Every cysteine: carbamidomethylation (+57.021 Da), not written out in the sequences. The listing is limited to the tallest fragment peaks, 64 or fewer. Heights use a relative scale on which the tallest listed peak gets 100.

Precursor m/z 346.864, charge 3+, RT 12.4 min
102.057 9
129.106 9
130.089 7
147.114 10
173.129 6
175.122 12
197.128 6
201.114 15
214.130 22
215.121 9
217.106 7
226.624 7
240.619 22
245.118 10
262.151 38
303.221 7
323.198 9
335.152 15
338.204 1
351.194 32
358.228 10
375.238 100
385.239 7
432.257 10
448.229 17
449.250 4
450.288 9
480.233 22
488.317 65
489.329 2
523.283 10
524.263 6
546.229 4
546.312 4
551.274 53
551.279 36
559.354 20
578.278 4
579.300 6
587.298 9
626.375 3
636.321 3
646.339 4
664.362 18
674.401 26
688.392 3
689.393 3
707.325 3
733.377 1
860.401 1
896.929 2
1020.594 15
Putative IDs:
#1 GRHEALLSR [0.99]
Modifications: none; Elemental formula: C43H75N17O13; Monoisotopic mass: 1037.5730 Da; Explained intensity: 61%; Bond coverage: 7 of 8; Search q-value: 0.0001; Order not fixed by the main ion series: G1-R2
Fragment assignments: 102.057 = imm E, 175.122 = y1+, 214.130 = b2+, 240.619 = b4++, 245.118 = y2-NH3+, 262.151 = y2+, 323.198 = a3+, 351.194 = b3+, 375.238 = y3+, 480.233 = b4+, 488.317 = y4+, 523.283 = a5+, 551.274 = b5+, 559.354 = y5+, 646.339 = b6-H2O+, 664.362 = b6+, 688.392 = y6+

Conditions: Enzyme used for proteolysis: trypsin.